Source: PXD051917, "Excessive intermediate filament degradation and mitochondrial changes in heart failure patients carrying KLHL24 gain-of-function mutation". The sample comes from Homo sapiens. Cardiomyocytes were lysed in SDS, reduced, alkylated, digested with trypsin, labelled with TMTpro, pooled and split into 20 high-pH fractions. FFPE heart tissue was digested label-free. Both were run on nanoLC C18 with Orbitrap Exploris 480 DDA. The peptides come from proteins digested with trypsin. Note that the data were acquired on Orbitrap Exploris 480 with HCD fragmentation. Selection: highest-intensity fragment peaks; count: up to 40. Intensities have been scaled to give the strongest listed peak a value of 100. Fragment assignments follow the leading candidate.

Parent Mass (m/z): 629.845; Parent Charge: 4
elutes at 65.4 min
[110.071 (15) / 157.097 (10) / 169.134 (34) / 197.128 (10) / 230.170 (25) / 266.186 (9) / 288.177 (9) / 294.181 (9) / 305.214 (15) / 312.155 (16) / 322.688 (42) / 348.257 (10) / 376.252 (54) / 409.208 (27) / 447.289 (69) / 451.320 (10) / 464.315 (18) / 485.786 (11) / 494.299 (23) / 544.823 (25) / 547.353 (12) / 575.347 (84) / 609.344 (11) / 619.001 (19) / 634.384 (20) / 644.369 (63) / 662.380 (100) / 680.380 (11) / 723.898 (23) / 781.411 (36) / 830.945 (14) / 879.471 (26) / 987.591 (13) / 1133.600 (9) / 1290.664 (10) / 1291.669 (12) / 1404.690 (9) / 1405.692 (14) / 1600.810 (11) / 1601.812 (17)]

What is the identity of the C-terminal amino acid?
Lysine (K)

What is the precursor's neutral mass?
2515.351 Da, which is the difference m/z − 1.00728 multiplied by 4.

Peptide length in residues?
Length: 19 residues.

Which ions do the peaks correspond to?
internal-PV-CO = 169.134 | internal-PV = 197.128 | internal-PPV = 294.181 | intact tag = 305.214 | internal-PVD = 312.155 | a1 = 348.257 | b1 = 376.252 | internal-PPVD = 409.208 | b2 = 447.289 | y1 = 451.320 | y6-NH3++ = 485.786 | y6++ = 494.299 | y7++ = 544.823 | a3 = 547.353 | b3 = 575.347 | y8++ = 609.344 | y15+++ = 619.001 | a4 = 634.384 | b4-H2O = 644.369 | b4 = 662.380 | y10++ = 680.380 | y11++ = 723.898 | y12++ = 781.411 | y13++ = 830.945 | y14++ = 879.471 | y6 = 987.591

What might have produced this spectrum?
- [TMTpro]-AAQSPPVDSAAETPPREGK[TMTpro] (secure, 99%)

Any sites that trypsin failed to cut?
1 (after R16).

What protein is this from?
Heat shock protein beta-3 (HSPB3, Q12988), residues 50 to 68.